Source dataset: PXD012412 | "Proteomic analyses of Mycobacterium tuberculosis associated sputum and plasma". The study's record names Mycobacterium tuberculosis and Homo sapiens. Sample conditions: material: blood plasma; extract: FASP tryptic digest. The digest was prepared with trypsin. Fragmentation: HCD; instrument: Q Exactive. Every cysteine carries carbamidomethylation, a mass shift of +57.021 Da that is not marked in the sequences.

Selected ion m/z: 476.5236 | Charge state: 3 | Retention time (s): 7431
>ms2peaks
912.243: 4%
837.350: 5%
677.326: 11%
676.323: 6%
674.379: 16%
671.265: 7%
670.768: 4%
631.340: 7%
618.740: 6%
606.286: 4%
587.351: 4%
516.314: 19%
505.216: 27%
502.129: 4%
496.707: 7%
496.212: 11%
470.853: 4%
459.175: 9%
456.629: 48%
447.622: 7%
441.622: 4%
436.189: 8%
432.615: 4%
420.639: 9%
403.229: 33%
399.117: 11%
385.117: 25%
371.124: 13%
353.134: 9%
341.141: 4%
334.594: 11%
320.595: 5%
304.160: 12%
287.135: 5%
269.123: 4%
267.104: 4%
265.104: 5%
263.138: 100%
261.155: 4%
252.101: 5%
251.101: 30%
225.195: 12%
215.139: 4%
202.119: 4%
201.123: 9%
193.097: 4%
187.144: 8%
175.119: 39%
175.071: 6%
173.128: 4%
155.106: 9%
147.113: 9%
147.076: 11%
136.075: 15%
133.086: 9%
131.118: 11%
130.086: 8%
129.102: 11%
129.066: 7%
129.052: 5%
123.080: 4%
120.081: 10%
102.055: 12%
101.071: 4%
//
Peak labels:
m/z 102.055: immonium E
m/z 147.076: a2
m/z 175.071: b2
m/z 175.119: y1
m/z 202.119: y3^2
m/z 287.135: y2-17
m/z 304.160: y2
m/z 403.229: y3
m/z 470.853: p-17^3
m/z 496.212: y8-18^2
m/z 496.707: y8-17^2
m/z 505.216: y8^2
m/z 516.314: y4
m/z 618.740: y10-17^2
m/z 631.340: y5
m/z 670.768: y11^2
m/z 671.265: y11^2 M+1
m/z 912.243: b8
Possible identities: {"SSEDPNEDIVER plus a calcium ion in place of two protons (+37.947 Da), site not determined": 0.90}
Protein: Immunoglobulin J chain (JCHAIN, P01591)
Position in protein: 47-58
Precursor neutral mass: 1426.549 Da